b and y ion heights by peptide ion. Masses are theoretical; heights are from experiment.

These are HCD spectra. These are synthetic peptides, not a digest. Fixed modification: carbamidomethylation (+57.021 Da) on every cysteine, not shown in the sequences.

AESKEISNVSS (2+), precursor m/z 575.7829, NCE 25
106.050/14 [y1];
193.082/100 [y2];
201.087/24 [b2];
292.150/6 [y3];
406.193/2 [y4];
416.214/4 [b4];
430.211/24 [b8^2+];
479.746/33 [b9^2+];
493.225/7 [y5];
523.262/38 [b10^2+];
545.257/8 [b5];
606.309/2 [y6];
658.341/27 [b6];
745.373/13 [b7];
859.416/79 [b8];
863.447/3 [y8];
950.479/19 [y9];
958.484/76 [b9];
1045.516/3 [b10]

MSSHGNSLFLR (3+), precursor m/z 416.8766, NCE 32
175.119/51 [y1];
218.139/3 [y3^2+];
219.080/2 [b2];
222.089/1 [b4^2+];
274.681/1 [y4^2+];
288.203/29 [y2];
306.112/1 [b3];
307.621/1 [b6^2+];
351.137/4 [b7^2+];
435.271/100 [y3];
443.171/3 [b4];
472.259/61 [y8^2+];
500.192/3 [b5];
515.775/9 [y9^2+];
548.355/15 [y4];
559.291/15 [y10^2+];
614.235/5 [b6];
635.388/20 [y5];
701.267/11 [b7];
749.430/18 [y6];
806.452/86 [y7];
814.351/1 [b8];
943.511/6 [y8]

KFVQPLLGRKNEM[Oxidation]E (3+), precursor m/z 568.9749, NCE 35
148.060/27 [y1];
252.152/6 [b4^2+];
276.171/19 [b2];
295.096/16 [y2];
300.679/5 [b5^2+];
375.239/9 [b3];
440.203/2 [y7^2+];
496.745/5 [y8^2+];
503.298/30 [b4];
553.287/7 [y9^2+];
600.350/8 [b5];
601.814/100 [y10^2+];
641.393/4 [b11^2+];
665.843/14 [y11^2+];
705.914/6 [b12^2+];
713.434/7 [b6];
715.377/27 [y12^2+];
788.911/31 [y13^2+];
822.377/1 [y6];
879.399/20 [y7];
992.483/19 [y8];
1105.567/6 [y9];
1202.620/49 [y10]

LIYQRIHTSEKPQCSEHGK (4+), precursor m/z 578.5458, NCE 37
147.113/30 [y1];
204.134/52 [y2];
227.175/20 [b2];
341.193/25 [y3];
471.709/35 [y8^2+];
557.268/14 [y5];
641.315/17 [y16^3+];
643.793/17 [y11^2+];
694.317/16 [y12^2+];
695.669/74 [y17^3+];
717.298/29 [y6];
733.364/28 [y18^3+];
942.410/100 [y8]

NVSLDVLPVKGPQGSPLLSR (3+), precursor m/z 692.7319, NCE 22
214.119/5 [b2];
262.151/1 [y2];
293.190/1 [y5^2+];
301.151/8 [b3];
336.706/1 [y6^2+];
414.235/9 [b4];
477.772/2 [y9^2+];
506.283/2 [y10^2+];
529.262/9 [b5];
570.330/5 [y11^2+];
585.372/4 [y5];
619.864/1 [y12^2+];
628.330/14 [b6];
668.391/100 [y13^2+];
672.404/1 [y6];
674.385/2 [b13^2+];
702.896/1 [b14^2+];
724.933/69 [y14^2+];
729.425/3 [y7];
741.414/15 [b7];
746.412/1 [b15^2+];
774.467/28 [y15^2+];
831.981/68 [y16^2+];
838.467/1 [b8];
888.523/18 [y17^2+];
932.039/15 [y18^2+];
937.535/1 [b9];
954.537/1 [y9];
1011.558/2 [y10];
1122.652/1 [b11]

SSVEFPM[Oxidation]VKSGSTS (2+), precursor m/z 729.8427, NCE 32
106.050/1 [y1];
175.071/8 [b2];
207.098/6 [y2];
274.140/16 [b3];
403.182/33 [b4];
455.221/39 [y9^2+];
528.755/15 [y10^2+];
550.251/5 [b5];
554.771/1 [b10^2+];
566.278/24 [y6];
647.304/1 [b6];
665.346/15 [y7];
812.382/10 [y8];
909.435/100 [y9];
1056.503/25 [y10]

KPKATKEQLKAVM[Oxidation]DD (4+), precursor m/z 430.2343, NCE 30
134.045/100 [y1];
226.155/43 [b2];
249.072/67 [y2];
354.250/7 [b3];
392.240/13 [b7^2+];
441.610/27 [b12^3+];
456.269/9 [b8^2+];
490.622/12 [b13^3+];
512.811/22 [b9^2+];
526.335/19 [b5];
528.964/47 [b14^3+];
576.859/16 [b10^2+];
612.377/15 [b11^2+];
661.911/11 [b12^2+]